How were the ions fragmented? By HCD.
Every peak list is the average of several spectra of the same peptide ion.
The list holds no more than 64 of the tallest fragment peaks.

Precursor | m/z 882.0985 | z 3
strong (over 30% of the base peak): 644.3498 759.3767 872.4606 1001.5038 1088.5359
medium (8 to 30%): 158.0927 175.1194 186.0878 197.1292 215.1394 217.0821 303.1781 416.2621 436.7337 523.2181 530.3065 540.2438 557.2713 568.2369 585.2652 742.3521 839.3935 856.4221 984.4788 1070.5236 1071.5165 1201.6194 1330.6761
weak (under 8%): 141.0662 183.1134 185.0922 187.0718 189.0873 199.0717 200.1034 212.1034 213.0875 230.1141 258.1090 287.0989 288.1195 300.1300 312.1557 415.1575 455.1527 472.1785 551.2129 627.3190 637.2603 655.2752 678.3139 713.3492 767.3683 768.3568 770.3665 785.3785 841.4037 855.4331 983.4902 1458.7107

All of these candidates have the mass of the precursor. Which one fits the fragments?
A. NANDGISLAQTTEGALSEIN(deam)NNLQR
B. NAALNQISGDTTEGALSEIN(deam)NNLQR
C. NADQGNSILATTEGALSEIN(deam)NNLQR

(A)

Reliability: 95%
Annotation:
175.1194 → y1
303.1781 → y2
416.2621 → y3
530.3065 → y4
644.3498 → y5
759.3767 → y6
872.4606 → y7
436.7337 → y7 2+
1001.5038 → y8
1088.5359 → y9
1201.6194 → y10
1458.7107 → y13
186.0878 → b2
300.1300 → b3
415.1575 → b4
472.1785 → b5
585.2652 → b6
785.3785 → b8
856.4221 → b9
984.4788 → b10
627.3190 → y5-NH3
742.3521 → y6-NH3
855.4331 → y7-NH3
983.4902 → y8-H2O
1070.5236 → y9-H2O
1071.5165 → y9-NH3
455.1527 → b5-NH3
568.2369 → b6-NH3
655.2752 → b7-NH3
767.3683 → b8-H2O
768.3568 → b8-NH3
839.3935 → b9-NH3
158.0927 → a2
557.2713 → a6
187.0718 → internal EG
189.0873 → internal SE-CO
199.0717 → internal SE-H2O
200.1034 → internal AQ
212.1034 → internal QT-H2O
217.0821 → internal SE
230.1141 → internal QT
258.1090 → internal EGA
287.0989 → internal NDG
288.1195 → internal TEG